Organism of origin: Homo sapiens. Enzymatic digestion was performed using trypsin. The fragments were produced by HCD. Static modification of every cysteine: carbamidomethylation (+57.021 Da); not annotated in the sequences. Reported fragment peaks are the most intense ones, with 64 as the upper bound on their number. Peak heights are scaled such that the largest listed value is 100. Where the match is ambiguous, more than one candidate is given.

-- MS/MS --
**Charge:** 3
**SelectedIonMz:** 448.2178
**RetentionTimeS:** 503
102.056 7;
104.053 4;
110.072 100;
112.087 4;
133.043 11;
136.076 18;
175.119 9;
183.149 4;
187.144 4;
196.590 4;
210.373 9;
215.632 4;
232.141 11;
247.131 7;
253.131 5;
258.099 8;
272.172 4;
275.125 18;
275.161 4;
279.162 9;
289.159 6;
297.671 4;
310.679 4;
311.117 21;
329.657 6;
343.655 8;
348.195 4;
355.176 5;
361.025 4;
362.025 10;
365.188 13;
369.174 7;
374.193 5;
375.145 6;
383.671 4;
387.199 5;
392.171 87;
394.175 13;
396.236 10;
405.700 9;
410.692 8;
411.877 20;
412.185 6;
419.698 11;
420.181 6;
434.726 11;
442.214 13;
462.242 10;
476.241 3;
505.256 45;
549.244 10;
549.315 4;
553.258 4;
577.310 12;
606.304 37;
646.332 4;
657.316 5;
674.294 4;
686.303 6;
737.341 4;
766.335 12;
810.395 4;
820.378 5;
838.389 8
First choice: RKYECTICGR (near certain, 99%)
Neutral mass: 1341.632 Da; Order not fixed by the main ion series: R1-E4
Peak annotations: [(102.056, "Imm-E"), (112.087, "Imm-R-NH3"), (133.043, "Imm-C(cam)"), (136.076, "Imm-Y"), (175.119, "y(1)"), (196.590, "y(3)²⁺"), (215.632, "b(3)-H2O²⁺"), (232.141, "y(2)"), (253.131, "y(4)²⁺"), (289.159, "b(4)²⁺"), (369.174, "b(5)²⁺"), (375.145, "y(3)-NH3"), (383.671, "y(6)²⁺"), (392.171, "y(3)"), (410.692, "b(6)-H2O²⁺"), (419.698, "b(6)²⁺"), (442.214, "precursor-H2O³⁺"), (476.241, "b(7)²⁺"), (505.256, "y(4)"), (549.315, "a(4)"), (577.310, "b(4)"), (606.304, "y(5)"), (737.341, "b(5)"), (766.335, "y(6)"), (810.395, "a(6)"), (820.378, "b(6)-H2O"), (838.389, "b(6)")]